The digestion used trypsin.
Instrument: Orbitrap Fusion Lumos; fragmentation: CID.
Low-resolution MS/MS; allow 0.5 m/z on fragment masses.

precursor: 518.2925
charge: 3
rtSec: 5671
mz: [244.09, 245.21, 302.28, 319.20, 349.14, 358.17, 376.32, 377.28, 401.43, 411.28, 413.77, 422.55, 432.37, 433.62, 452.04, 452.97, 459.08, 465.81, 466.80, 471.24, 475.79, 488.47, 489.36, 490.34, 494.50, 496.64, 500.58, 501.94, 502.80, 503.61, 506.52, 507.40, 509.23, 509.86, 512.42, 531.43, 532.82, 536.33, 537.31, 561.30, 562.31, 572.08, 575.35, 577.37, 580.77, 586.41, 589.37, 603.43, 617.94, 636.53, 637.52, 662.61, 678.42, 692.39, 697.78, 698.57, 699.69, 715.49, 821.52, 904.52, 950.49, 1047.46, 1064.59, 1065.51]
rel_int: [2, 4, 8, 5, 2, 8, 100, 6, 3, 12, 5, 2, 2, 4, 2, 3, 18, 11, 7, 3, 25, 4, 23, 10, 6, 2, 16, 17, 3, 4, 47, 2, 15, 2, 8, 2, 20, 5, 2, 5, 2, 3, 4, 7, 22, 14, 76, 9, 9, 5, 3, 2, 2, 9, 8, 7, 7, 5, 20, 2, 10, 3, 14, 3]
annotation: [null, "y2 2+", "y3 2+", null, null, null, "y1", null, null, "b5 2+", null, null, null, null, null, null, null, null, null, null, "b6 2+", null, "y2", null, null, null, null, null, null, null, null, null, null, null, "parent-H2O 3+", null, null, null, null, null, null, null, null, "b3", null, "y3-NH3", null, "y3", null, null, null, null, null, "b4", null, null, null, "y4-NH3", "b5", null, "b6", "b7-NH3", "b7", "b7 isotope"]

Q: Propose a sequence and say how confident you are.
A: [TMT6plex]-FLSDEENLK[TMT6plex]
Confidence: high

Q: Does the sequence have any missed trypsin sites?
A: No missed sites.

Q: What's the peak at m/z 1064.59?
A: You are looking at b7 at m/z 1064.59, which corresponds to the first 7 residues (FLSDEEN), charge 1+.

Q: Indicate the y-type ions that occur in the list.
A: y1, y2 and y3.